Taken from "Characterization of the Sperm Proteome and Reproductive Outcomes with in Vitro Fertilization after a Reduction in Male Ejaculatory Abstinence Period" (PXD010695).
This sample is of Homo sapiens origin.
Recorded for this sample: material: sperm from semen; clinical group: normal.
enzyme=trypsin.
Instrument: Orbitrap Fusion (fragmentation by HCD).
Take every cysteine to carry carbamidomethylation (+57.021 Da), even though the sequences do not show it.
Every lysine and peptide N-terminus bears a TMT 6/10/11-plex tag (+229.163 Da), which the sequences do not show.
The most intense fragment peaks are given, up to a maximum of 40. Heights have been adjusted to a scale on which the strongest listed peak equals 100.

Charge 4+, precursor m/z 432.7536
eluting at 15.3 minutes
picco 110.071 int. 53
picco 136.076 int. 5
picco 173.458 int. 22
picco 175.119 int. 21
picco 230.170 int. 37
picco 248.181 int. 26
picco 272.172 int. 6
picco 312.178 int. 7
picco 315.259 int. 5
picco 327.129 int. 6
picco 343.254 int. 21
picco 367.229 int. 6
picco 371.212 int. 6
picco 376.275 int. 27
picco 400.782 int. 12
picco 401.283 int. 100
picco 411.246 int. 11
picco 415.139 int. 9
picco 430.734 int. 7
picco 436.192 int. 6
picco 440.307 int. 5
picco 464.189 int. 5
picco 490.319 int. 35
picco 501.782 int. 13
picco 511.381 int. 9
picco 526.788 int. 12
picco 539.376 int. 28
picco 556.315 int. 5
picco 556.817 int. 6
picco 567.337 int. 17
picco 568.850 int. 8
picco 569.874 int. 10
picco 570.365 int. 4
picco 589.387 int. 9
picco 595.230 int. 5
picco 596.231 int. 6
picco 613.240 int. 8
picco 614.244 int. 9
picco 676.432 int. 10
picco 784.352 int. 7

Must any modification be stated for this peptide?
No modification to report.

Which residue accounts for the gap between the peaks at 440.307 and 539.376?
For a gap of 99.069, the match is valine (V), with residue mass 99.068.

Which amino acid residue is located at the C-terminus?
It is lysine (K).

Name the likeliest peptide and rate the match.
IPVHPNDHVNK 99%

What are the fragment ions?
y1 at 376.275; y2 at 490.319; y3 at 589.387; y7^2+ at 526.788; b1 at 343.254; b2 at 440.307; b3 at 539.376; b4 at 676.432; b7^2+ at 501.782; a1 at 315.259; a3 at 511.381; int PND at 327.129; int HPND at 464.189; imm. H at 110.071; intact tag at 230.170

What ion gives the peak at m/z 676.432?
You are looking at b4 at m/z 676.432, which corresponds to the first 4 residues (IPVH), charge 1+.

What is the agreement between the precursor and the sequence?
The mass error is -1.8 ppm, as the calculated m/z is 432.7544.

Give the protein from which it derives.
Fumarate hydratase, mitochondrial (FH, P07954), residues 173 to 183.

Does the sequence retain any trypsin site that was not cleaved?
There are none.